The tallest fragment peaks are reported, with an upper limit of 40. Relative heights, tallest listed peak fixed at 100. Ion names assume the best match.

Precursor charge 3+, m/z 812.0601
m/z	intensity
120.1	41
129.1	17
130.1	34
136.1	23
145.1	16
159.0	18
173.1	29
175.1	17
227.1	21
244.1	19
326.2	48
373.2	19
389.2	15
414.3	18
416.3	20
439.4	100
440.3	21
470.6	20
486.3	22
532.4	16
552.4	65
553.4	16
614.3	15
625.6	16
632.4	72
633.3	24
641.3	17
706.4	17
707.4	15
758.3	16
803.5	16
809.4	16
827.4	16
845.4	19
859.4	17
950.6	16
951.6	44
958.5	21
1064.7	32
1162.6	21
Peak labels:
632.4	y6
373.2	y7++
859.4	y8
227.1	b2
758.3	b7
958.5	b9
950.6	b17++
129.1	y1-H2O
130.1	y1-NH3
614.3	y6-H2O
641.3	b6-H2O
827.4	b8-H2O
845.4	b8 or b15++
120.1	imm F
136.1	imm Y
633.3	y6 isotope
Plausible peptides:
#1 PEPGYDVSLLFDLENLPGDSEK, probability 0.90
Molecular formula: C109H164N24O39
Monoisotopic mass: 2433.1588 Da
Share of listed intensity explained: 38%
Bonds covered: 7 of 21
Protein: Arp2/3 complex 34 kDa subunit (A0A913YAA6)
Neutral mass: 2433.158 Da
Cleavage: one end was not made by the enzyme
Order taken from the database: P1-E2, P3-V7, S8-L9, L10-E14, G18-K22

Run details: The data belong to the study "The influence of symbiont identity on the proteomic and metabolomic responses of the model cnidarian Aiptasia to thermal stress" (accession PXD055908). The sample was sourced from Exaiptasia diaphana. Sample details: material: host tissue fraction (symbionts removed). The digesting enzyme was trypsin. Instrument: Orbitrap Fusion Lumos; fragmentation: HCD. MS2 resolution: low (0.5 m/z tolerance).